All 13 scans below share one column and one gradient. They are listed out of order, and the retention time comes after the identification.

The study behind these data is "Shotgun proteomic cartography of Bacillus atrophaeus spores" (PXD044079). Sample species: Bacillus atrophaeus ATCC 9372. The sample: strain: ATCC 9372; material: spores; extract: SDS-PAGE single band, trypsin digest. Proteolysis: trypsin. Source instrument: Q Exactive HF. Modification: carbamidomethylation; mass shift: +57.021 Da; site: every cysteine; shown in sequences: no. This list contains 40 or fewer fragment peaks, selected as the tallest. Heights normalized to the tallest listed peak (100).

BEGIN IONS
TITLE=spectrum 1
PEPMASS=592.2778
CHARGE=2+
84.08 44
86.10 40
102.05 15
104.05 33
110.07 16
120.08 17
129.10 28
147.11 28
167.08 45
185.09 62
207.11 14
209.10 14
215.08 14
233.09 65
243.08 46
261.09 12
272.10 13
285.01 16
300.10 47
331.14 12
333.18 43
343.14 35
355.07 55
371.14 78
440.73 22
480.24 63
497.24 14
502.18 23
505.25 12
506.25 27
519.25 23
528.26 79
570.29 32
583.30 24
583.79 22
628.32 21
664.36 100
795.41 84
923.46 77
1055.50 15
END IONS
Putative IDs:
- EMGAMALFGEK	very high
Fragment assignments:
- y6, 664.36
- y7, 795.41
- b4-H2O, 371.14
- y9, 923.46
- a2, 233.09
- y4, 480.24
- b3-H2O, 300.10
- b2-H2O, 243.08
- immonium K-NH3, 84.08
- y3, 333.18
- immonium L/I, 86.10
- immonium M, 104.05
- y1-H2O, 129.10
- y1, 147.11
- b5-H2O, 502.18
- immonium F, 120.08
- a1, 102.05
- b2, 261.09
- int. GAMA, 331.14
Recorded at 98.6 min

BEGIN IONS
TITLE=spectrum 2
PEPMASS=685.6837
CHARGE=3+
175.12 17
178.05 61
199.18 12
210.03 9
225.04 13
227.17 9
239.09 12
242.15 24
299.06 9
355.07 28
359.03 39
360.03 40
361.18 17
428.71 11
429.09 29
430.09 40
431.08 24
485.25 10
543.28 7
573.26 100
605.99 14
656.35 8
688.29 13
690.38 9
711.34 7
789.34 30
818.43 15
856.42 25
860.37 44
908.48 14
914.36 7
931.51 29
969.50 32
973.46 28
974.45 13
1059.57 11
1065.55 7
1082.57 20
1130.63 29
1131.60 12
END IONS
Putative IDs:
- LGKEQNADILIATDPDADR	very high
Fragment assignments:
- y5, 573.26
- y8, 860.37
- b9, 969.50
- y7, 789.34
- y9, 973.46
- b8, 856.42
- y3, 361.18
- y1, 175.12
- y6, 688.29
- int. IL-CO, 199.18
- b8++, 428.71
- b9++, 485.25
- int. IL, 227.17
Recorded at 73.4 min

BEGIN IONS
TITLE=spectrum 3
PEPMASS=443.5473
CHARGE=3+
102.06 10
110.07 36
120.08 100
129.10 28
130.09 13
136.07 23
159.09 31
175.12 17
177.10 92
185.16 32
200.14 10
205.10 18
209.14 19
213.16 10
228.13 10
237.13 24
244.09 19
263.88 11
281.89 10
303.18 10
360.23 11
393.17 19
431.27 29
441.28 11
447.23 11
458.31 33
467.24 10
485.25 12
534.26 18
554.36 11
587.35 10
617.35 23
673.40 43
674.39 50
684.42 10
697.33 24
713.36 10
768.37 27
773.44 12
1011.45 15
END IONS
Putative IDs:
- GFINEAYSHYK	very high
Fragment assignments:
- immonium F, 120.08
- a2, 177.10
- immonium H, 110.07
- y1-H2O, 129.10
- y6, 768.37
- y5, 697.33
- immonium Y, 136.07
- int. NE, 244.09
- b2, 205.10
- y4, 534.26
- y8, 1011.45
- y1-NH3, 130.09
- y3, 447.23
- int. IN, 228.13
- int. IN-CO, 200.14
- immonium E, 102.06
Recorded at 60.5 min

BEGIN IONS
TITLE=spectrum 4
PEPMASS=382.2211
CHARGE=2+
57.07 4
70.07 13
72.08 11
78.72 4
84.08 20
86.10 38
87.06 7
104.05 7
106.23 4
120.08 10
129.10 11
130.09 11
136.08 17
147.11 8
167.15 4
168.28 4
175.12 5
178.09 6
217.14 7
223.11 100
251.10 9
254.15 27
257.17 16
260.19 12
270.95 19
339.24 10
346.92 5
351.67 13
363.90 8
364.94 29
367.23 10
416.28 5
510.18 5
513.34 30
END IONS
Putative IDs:
- SYPGVIK	high
Fragment assignments:
- a2, 223.11
- immonium L/I, 86.10
- y5, 513.34
- int. PGV, 254.15
- immonium K-NH3, 84.08
- immonium Y, 136.08
- y5++, 257.17
- immonium P, 70.07
- y2, 260.19
- immonium V, 72.08
- y1-NH3, 130.09
- y1-H2O, 129.10
- int. PGVI, 367.23
- b2, 251.10
- y1, 147.11
- y4, 416.28
Recorded at 41.8 min

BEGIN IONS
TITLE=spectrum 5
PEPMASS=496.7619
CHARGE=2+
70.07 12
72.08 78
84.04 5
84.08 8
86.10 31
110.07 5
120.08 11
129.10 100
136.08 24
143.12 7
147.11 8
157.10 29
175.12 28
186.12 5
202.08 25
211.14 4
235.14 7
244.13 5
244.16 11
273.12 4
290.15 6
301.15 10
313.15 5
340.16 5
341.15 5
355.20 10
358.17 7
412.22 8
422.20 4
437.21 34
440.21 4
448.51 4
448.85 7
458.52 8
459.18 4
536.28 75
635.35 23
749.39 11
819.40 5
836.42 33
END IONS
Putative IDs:
- GVSNVVFDR	very high
Fragment assignments:
- a2, 129.10
- immonium V, 72.08
- y4, 536.28
- y3, 437.21
- y7, 836.42
- b2, 157.10
- y1, 175.12
- int. SN, 202.08
- y5, 635.35
- y6, 749.39
- immonium F, 120.08
- int. VSN, 301.15
- b4, 358.17
- y2, 290.15
- b4-NH3, 341.15
- b4-H2O, 340.16
- b3, 244.13
- y7-NH3, 819.40
- b5-NH3, 440.21
- y2-NH3, 273.12
Recorded at 61.3 min

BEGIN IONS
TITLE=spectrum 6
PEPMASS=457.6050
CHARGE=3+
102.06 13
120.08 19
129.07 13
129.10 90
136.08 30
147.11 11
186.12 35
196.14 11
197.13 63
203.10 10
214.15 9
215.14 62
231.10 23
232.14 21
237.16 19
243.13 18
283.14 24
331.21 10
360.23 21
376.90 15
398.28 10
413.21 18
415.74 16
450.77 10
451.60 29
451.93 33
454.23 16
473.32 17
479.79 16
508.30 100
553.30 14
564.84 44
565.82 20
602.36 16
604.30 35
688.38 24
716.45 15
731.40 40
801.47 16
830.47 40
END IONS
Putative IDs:
- ELIGKVEELKGR	very high
Fragment assignments:
- y9++, 508.30
- a2, 215.14
- y10++, 564.84
- y6, 731.40
- y7, 830.47
- int. GK, 186.12
- p-NH3+++, 451.93
- p-H2O+++, 451.60
- y2, 232.14
- y3, 360.23
- y4++, 237.16
- b2, 243.13
- y4, 473.32
- y8++, 479.79
- y5, 602.36
- y7++, 415.74
- y10+++, 376.90
- a1, 102.06
- int. IGKV, 398.28
Recorded at 50.0 min

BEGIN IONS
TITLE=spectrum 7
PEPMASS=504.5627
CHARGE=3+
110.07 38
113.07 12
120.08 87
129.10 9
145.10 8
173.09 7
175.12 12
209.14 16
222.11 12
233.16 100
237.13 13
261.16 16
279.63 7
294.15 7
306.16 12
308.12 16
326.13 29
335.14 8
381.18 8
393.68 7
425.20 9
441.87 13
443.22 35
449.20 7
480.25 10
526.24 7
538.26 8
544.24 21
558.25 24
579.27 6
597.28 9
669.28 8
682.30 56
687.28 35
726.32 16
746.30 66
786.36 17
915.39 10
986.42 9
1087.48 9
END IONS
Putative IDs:
- GMHVTAEVEDHMR	very high
Fragment assignments:
- immonium H, 110.07
- y3, 443.22
- y5, 687.28
- b3, 326.13
- y4, 558.25
- y9++, 544.24
- y6, 786.36
- b3-H2O, 308.12
- b7, 726.32
- int. HV-CO, 209.14
- y11+++, 441.87
- int. HV, 237.13
- y2, 306.16
- y1, 175.12
- y3++, 222.11
- y7, 915.39
- y8, 986.42
- b6, 597.28
- y9, 1087.48
- b4, 425.20
- y5-H2O++, 335.14
- b12++, 669.28
- int. TA-CO, 145.10
- y6++, 393.68
- b5, 526.24
- int. TA, 173.09
- y7-H2O++, 449.20
- y4++, 279.63
- b6-H2O, 579.27
Recorded at 44.8 min

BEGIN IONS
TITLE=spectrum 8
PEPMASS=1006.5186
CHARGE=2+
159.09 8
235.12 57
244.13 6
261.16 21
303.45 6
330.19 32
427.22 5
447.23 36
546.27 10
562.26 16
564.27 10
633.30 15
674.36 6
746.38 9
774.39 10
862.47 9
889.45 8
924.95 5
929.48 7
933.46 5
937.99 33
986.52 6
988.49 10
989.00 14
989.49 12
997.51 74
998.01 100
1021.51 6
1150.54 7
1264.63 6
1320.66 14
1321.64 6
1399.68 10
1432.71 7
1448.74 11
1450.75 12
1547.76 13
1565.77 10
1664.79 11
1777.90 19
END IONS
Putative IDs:
- HPLTDKGIEQFLADWNK	very high
Fragment assignments:
- p-NH3++, 998.01
- p-H2O++, 997.51
- b2, 235.12
- y3, 447.23
- y16++, 937.99
- b3-H2O, 330.19
- y2, 261.16
- y15, 1777.90
- y4, 562.26
- y5, 633.30
- y11, 1320.66
- b14-H2O, 1547.76
- b13, 1450.75
- y12, 1448.74
- b14, 1565.77
- b5, 564.27
- b14-H2O++, 774.39
- b5-H2O, 546.27
- y6, 746.38
- b8, 862.47
- y15++, 889.45
- immonium W, 159.09
- y16-NH3++, 929.48
- y9, 1150.54
- y2-NH3, 244.13
- b6-H2O, 674.36
- y8, 1021.51
- b16++, 933.46
- b16-NH3++, 924.95
- int. PLTD, 427.22
Recorded at 106.0 min

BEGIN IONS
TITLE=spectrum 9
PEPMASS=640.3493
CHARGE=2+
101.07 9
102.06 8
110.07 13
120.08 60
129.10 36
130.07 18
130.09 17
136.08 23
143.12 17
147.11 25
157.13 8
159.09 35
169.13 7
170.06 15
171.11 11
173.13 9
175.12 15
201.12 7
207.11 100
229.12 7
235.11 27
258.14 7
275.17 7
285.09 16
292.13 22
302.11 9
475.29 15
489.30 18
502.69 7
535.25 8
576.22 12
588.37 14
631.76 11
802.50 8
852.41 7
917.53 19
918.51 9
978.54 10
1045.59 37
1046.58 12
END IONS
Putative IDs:
- SFGADTILTNIK	very high
Fragment assignments:
- a2, 207.11
- immonium F, 120.08
- y10, 1045.59
- y1-H2O, 129.10
- b2, 235.11
- y1, 147.11
- b3, 292.13
- y8, 917.53
- y1-NH3, 130.09
- y4, 475.29
- y5, 588.37
- y7, 802.50
Recorded at 100.1 min

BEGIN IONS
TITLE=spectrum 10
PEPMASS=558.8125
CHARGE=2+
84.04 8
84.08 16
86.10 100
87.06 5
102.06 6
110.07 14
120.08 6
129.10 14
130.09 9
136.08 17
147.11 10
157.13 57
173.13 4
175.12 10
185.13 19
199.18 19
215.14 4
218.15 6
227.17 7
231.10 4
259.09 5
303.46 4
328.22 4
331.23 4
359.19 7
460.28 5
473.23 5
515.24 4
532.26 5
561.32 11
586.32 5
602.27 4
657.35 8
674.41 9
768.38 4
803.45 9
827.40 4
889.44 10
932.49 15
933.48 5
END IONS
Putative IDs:
- AIEEITEIAK	very high
Fragment assignments:
- immonium L/I, 86.10
- a2, 157.13
- b2, 185.13
- immonium K-NH3, 84.08
- y8, 932.49
- y1-H2O, 129.10
- y5, 561.32
- y1, 147.11
- y6, 674.41
- y1-NH3, 130.09
- y7, 803.45
- immonium E-H2O, 84.04
- b6, 657.35
- immonium E, 102.06
- y2, 218.15
- int. EE, 259.09
- y4, 460.28
- b7-H2O, 768.38
- y3, 331.23
- int. IT, 215.14
- int. TE, 231.10
Probable second peptide in the scan: ILTMAINPDK, charge 2, m/z 558.31; its peaks: b2 227.17, b3 328.22, y3 359.19, y4 473.23, y5 586.32, y8 889.44
Recorded at 73.8 min

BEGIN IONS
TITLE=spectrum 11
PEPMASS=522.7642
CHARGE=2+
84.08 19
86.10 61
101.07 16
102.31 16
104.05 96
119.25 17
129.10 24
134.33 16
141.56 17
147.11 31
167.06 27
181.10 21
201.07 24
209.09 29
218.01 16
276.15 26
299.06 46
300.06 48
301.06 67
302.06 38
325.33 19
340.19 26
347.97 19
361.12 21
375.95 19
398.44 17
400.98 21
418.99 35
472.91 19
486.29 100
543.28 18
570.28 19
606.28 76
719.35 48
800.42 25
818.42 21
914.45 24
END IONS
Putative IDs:
- EPVLSNEEK	very high
Fragment assignments:
- y5, 606.28
- immonium L/I, 86.10
- y6, 719.35
- y1, 147.11
- b2-H2O, 209.09
- y2, 276.15
- y7-H2O, 800.42
- y1-H2O, 129.10
- y7, 818.42
- immonium K-NH3, 84.08
Recorded at 31.4 min

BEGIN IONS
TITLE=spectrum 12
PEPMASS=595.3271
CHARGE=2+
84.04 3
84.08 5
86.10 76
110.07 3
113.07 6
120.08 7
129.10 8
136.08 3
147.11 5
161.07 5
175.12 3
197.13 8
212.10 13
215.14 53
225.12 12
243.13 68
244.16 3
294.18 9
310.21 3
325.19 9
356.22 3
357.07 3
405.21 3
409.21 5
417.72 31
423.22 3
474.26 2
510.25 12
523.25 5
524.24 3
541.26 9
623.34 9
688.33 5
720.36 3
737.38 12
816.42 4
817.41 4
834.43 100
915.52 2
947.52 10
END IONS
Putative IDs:
- ELIPNLSEFK	very high
Fragment assignments:
- y7, 834.43
- immonium L/I, 86.10
- b2, 243.13
- a2, 215.14
- y7++, 417.72
- int. PN, 212.10
- y6, 737.38
- b2-H2O, 225.12
- y4, 510.25
- y8, 947.52
- int. PNLSE, 541.26
- y2, 294.18
- y5, 623.34
- int. IPN, 325.19
- y1-H2O, 129.10
- immonium F, 120.08
- immonium K-NH3, 84.08
- y1, 147.11
- int. PNLSEF, 688.33
- y7-NH3++, 409.21
- y7-NH3, 817.41
- y7-H2O, 816.42
- b3, 356.22
- y3, 423.22
- y3-H2O, 405.21
- immonium E-H2O, 84.04
- y6-NH3, 720.36
- y8++, 474.26
Recorded at 106.5 min

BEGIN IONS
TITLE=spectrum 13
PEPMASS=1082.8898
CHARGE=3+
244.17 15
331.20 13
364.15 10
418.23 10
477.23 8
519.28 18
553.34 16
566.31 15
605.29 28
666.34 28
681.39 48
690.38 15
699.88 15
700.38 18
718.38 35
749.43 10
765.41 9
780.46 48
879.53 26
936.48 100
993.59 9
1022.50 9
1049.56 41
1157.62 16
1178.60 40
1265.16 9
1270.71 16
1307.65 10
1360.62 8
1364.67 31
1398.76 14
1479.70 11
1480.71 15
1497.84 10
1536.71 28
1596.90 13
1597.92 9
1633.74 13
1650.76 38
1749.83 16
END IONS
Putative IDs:
- LAYEAGIPKDVLQVVNGDGEEIGNVFTSSPK	very high
Fragment assignments:
- y9, 936.48
- int. PKDVLQ, 681.39
- y10, 1049.56
- y11, 1178.60
- y16, 1650.76
- b7, 718.38
- y13, 1364.67
- y6, 666.34
- b6, 605.29
- y15, 1536.71
- y5, 519.28
- b13++ isotope, 700.38
- y17, 1749.83
- int. PKDVL, 553.34
- b12, 1270.71
- b11, 1157.62
- b13++, 699.88
- y14 isotope, 1480.71
- y2, 244.17
- a7, 690.38
- b13, 1398.76
- y16-NH3, 1633.74
- b15, 1596.90
- y3, 331.20
- y14, 1479.70
- y4, 418.23
- int. AYE, 364.15
- y12, 1307.65
- y7, 765.41
- b4, 477.23
Recorded at 114.8 min